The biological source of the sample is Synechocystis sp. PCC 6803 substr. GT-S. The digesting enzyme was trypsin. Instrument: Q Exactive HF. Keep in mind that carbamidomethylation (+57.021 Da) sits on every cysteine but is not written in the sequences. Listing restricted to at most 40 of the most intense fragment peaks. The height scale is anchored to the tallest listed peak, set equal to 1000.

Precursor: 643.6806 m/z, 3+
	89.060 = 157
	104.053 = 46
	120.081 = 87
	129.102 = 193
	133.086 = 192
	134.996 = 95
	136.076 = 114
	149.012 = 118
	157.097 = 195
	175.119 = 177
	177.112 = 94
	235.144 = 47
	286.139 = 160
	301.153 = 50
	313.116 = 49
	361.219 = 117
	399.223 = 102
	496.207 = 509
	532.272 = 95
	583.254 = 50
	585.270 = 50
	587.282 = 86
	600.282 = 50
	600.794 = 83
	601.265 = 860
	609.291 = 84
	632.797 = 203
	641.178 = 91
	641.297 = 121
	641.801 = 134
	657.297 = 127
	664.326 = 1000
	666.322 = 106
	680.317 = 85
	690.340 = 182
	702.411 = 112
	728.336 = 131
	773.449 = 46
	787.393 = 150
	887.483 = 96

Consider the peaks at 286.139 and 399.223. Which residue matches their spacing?
Taking the difference yields 113.084, in agreement with leucine or isoleucine (L/I), residue mass 113.084.

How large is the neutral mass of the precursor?
1928.020 Da, calculated as (m/z − 1.00728) × 3.

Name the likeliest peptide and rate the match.
  (+43.01)-LEIAETLTQNADLIVSR (prob. 0.85)

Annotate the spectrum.
175.119: y1
361.219: y3
702.411: y6
773.449: y7
157.097: b1
286.139: b2
399.223: b3
129.102: a1

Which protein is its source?
Phycobiliprotein ApcE (apcE, Q55544), residues 54 to 70.

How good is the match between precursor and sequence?
The m/z calculates to 643.6811, so the error is -0.8 ppm.